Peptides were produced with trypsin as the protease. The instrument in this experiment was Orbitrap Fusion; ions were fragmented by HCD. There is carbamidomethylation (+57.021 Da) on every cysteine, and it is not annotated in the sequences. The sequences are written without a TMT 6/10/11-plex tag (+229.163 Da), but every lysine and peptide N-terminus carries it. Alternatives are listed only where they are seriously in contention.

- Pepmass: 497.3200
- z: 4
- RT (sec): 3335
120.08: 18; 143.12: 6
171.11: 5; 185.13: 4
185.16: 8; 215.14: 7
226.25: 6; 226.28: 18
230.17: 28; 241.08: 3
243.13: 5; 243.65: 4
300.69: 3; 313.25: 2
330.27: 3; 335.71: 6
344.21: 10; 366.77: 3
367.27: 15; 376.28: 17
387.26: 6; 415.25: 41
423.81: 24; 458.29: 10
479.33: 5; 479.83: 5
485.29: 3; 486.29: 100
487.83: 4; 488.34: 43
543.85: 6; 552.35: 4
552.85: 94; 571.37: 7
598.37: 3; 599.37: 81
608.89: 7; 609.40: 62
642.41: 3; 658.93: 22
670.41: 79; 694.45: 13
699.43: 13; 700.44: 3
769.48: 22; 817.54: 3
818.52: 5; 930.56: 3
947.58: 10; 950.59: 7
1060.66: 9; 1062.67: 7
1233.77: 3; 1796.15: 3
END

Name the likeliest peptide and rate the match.
NAAIAVLEELKK
Confidence: very high, 99%

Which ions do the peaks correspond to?
143.12,internal AV-CO
171.11,internal AV
215.14,internal LE-CO
230.17,tag ion
243.13,internal LE
344.21,b(1)
367.27,y(2)^2+
376.28,y(1)
387.26,a(2)
415.25,b(2)
423.81,y(3)^2+
458.29,a(3)
479.33,y(4)-H2O^2+
479.83,y(4)-H2O^2+ M+1
486.29,b(3)
488.34,y(4)^2+
543.85,y(5)-H2O^2+
552.85,y(5)^2+
571.37,a(4)
599.37,b(4)
609.40,y(6)^2+
642.41,a(5)
658.93,y(7)^2+
670.41,b(5)
694.45,y(8)^2+
769.48,b(6)

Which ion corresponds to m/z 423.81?
At m/z 423.81: y(3)^2+, corresponding to the last 3 residues (LKK), charge 2+.